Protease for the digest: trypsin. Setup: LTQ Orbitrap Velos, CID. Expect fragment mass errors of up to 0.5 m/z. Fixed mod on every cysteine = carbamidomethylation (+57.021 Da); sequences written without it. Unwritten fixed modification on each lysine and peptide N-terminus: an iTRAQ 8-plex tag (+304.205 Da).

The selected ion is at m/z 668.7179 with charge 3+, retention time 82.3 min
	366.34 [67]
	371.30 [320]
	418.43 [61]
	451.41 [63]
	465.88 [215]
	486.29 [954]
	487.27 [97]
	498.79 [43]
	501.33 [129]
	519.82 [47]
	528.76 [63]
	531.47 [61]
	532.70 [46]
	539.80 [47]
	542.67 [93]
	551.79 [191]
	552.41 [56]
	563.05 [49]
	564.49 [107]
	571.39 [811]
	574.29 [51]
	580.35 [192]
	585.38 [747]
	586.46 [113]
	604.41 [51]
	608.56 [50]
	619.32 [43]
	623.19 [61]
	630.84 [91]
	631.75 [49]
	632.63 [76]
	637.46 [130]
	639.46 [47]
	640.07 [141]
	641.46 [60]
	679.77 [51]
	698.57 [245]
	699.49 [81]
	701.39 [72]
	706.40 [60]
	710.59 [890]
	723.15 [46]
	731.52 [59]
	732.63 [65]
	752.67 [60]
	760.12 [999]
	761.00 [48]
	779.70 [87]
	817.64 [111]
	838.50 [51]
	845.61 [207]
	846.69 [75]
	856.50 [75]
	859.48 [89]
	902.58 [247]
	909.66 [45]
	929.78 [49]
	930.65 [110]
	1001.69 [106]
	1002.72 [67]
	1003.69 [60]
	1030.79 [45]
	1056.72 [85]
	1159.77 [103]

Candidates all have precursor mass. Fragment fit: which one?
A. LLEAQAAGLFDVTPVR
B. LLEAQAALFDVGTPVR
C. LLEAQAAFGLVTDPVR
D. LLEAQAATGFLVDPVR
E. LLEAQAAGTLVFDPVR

Select D (LLEAQAATGFLVDPVR).

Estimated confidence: 99%
Ions assigned: 760.12 b12²⁺; 486.29 y4; 710.59 b11²⁺; 571.39 b9-H2O²⁺; 585.38 y5; 371.30 y3; 902.58 y8; 698.57 y6; 465.88 b6²⁺; 845.61 y7; 580.35 b9²⁺; 551.79 b8²⁺; 637.46 y12²⁺; 501.33 b7²⁺; 586.46 y5+i; 817.64 b13²⁺; 930.65 b6; 564.49 y11-H2O²⁺; 1001.69 b7; 1159.77 b9; 487.27 y4+i; 859.48 b5; 699.49 y6+i; 846.69 y7+i; 1002.72 b7+i; 418.43 b1; 531.47 b2; 731.52 b4